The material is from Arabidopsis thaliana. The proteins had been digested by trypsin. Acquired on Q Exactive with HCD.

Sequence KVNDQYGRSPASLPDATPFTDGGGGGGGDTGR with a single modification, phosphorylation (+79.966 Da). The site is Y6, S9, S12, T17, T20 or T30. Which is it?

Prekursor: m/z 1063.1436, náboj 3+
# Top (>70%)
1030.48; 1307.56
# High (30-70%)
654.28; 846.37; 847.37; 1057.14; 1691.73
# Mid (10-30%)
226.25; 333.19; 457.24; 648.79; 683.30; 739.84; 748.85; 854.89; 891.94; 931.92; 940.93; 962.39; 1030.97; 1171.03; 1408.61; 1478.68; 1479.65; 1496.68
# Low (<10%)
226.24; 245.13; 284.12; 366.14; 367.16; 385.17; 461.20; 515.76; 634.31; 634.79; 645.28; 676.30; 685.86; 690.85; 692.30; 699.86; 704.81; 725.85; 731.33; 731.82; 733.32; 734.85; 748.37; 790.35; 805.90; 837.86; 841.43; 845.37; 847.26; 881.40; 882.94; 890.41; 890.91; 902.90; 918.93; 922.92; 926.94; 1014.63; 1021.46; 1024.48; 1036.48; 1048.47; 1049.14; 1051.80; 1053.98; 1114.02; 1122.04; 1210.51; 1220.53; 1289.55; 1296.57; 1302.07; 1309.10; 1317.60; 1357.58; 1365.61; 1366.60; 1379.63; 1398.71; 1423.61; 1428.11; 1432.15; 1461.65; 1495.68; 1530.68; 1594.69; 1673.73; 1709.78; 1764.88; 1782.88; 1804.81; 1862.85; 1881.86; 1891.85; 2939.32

The modification must be on S9, not on Y6, to fit b6 at 748.37 and y26++ at 1220.53. For b11++ at 648.79, b11 at 1296.57 and y21 at 1891.85, S9 gives a match and placement on S12 gives none. Judged by y19++ at 846.37, y17 at 1479.65 and y19 at 1691.73, the fit is to S9 and not to T17. Modification site S9, peptide KVNDQYGRS(ph)PASLPDATPFTDGGGGGGGDTGR.

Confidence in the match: confident
Ions assigned: 1307.56 = y15; 847.37 = y11; 1691.73 = y19; 654.28 = y15++; 1057.14 = parent-H2O+++; 846.37 = y19++; 739.84 = b13-H2O++; 333.19 = y3; 1479.65 = y17; 931.92 = b17-H2O++; 940.93 = b17++; 457.24 = b4; 854.89 = b15++; 962.39 = y12; 683.30 = b12-H2O++; 748.85 = b13++; 1496.68 = b13; 1478.68 = b13-H2O; 648.79 = b11++; 891.94 = b17-H3PO4++; 1171.03 = b21++; 1408.61 = y16; 1210.51 = y14; 890.91 = b16++ isotope; 385.17 = internal PDAT; 1804.81 = y20; 699.86 = b13-H3PO4++; 1357.58 = y28-NH3++; 890.41 = b16++; 902.90 = y20++; 790.35 = y10; 841.43 = b16-H3PO4++; 1862.85 = b17-H2O; 1366.60 = b12-H2O isotope; 1398.71 = b13-H3PO4; 645.28 = y15-H2O++; 1428.11 = b29++; 733.32 = y9; 284.12 = internal PDA; 692.30 = b12++; 704.81 = y16++; 1296.57 = b11; 367.16 = y9++; 676.30 = y8; 731.33 = b6-NH3; 805.90 = b15-H3PO4++; 1220.53 = y26++; 1289.55 = y15-H2O; 1594.69 = y18; 1891.85 = y21; 1365.61 = b12-H2O; 748.37 = b6; 881.40 = b16-H2O++; 245.13 = internal PF; 1122.04 = b21-H3PO4++; 1782.88 = b17-H3PO4; 1461.65 = y17-H2O; 515.76 = b9-H3PO4++; 461.20 = internal PFTD; 1673.73 = y19-H2O; 1423.61 = y29++; 837.86 = y19-NH3++; 1053.98 = b19-H2O++; 1302.07 = y27++; 1021.46 = y23-H2O++